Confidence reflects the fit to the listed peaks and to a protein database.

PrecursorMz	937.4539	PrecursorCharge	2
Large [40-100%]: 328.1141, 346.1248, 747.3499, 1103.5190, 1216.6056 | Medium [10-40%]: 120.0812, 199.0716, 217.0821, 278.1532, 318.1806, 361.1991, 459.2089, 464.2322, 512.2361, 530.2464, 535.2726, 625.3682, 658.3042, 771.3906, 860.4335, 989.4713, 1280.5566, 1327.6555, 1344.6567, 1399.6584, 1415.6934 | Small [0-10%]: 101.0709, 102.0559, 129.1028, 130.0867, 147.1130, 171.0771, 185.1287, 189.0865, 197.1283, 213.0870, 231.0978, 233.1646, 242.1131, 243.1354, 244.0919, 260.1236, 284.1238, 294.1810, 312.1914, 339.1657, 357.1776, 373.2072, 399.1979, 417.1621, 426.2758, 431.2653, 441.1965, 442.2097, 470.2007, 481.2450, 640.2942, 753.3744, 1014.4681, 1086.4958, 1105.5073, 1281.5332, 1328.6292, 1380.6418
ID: DTELAQINELPDAWMK (confidence 99%)
PTMs: none
Formula: C82H128N20O28S
Theoretical neutral mass: 1872.8928 Da
Mass error: +0.3 ppm
Explained intensity: 78%
Cleavages seen: 13 of 15
Taxon: Drosophila melanogaster
Residues whose order the peaks leave open: D1-T2, P11-D12
What each peak is:
101.0709	immonium Q
102.0559	immonium E
129.1028	y1-H2O
130.0867	y1-NH3
147.1130	y1
185.1287	internal LA
189.0865	a2
199.0716	b2-H2O
213.0870	internal PD
217.0821	b2
231.0978	internal TE
243.1354	internal EL
244.0919	internal NE
278.1532	y2
284.1238	internal PDA
328.1141	b3-H2O
339.1657	internal INE-H2O
346.1248	b3
357.1776	internal INE
441.1965	b4-H2O
459.2089	b4
464.2322	y3
470.2007	internal PDAW
512.2361	b5-H2O
530.2464	b5
535.2726	y4
640.2942	b6-H2O
658.3042	b6
747.3499	y6
753.3744	b7-H2O
771.3906	b7
860.4335	y7
989.4713	y8
1014.4681	b9
1086.4958	y9-NH3
1103.5190	y9
1216.6056	y10
1344.6567	y11
1415.6934	y12

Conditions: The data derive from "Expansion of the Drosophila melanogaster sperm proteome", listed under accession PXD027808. Species: Drosophila melanogaster. Sample conditions: strain: w1118; material: sperm from seminal vesicles; time: 7 days old; medium: cornmeal medium. Proteolysis: trypsin. Analysis was carried out on Q Exactive.